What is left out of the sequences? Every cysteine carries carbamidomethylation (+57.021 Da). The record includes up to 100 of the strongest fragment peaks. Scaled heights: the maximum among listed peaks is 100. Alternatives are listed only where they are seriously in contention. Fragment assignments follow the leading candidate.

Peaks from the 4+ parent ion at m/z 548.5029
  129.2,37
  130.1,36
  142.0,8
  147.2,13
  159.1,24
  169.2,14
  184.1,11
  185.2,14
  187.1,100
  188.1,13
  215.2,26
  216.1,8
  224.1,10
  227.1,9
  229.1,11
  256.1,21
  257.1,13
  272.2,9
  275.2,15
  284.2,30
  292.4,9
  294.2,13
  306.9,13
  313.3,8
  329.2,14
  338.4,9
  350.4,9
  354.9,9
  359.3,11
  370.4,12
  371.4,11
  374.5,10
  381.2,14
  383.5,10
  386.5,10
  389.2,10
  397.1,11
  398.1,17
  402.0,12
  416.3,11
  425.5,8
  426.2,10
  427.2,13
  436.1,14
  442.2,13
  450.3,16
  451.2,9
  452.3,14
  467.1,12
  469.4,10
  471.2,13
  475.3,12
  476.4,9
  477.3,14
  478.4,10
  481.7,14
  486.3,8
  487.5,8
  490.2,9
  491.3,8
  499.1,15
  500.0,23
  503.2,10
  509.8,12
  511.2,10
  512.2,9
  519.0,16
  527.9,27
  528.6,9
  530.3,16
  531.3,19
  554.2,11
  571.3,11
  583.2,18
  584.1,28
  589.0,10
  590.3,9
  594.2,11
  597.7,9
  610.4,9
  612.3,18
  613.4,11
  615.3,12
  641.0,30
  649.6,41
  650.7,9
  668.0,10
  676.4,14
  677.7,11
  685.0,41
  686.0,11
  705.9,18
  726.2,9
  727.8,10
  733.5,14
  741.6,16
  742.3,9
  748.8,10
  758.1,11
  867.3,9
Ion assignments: 129.2 y1-H2O, 147.2 y1, 159.1 imm(W), 187.1 a2, 215.2 b2, 275.2 y2, 329.2 b3, 426.2 b4, 475.3 y4, 641.0 y10 2+, 649.6 y11-H3PO4 2+ or b17-H3PO4 3+, 685.0 y12-H3PO4 2+
Call: DVNPWLANES[+79.9663]DEEHTVKK
Estimated probability: 98%
Chemical formula: C91H140N25O36P
Theoretical neutral mass: 2189.9630 Da
Mass error: +8.9 ppm
From protein: U3 small nucleolar RNA-associated protein 14 (UTP14, Q04500)
Protein positions: 659-676
Species: Saccharomyces cerevisiae

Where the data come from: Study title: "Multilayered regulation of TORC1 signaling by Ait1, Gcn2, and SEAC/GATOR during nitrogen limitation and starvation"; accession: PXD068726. The sample material stems from Saccharomyces cerevisiae. Cleaved with trypsin. Instrument | Orbitrap Fusion Lumos. Fragment masses are of low resolution, good to about 0.5 m/z.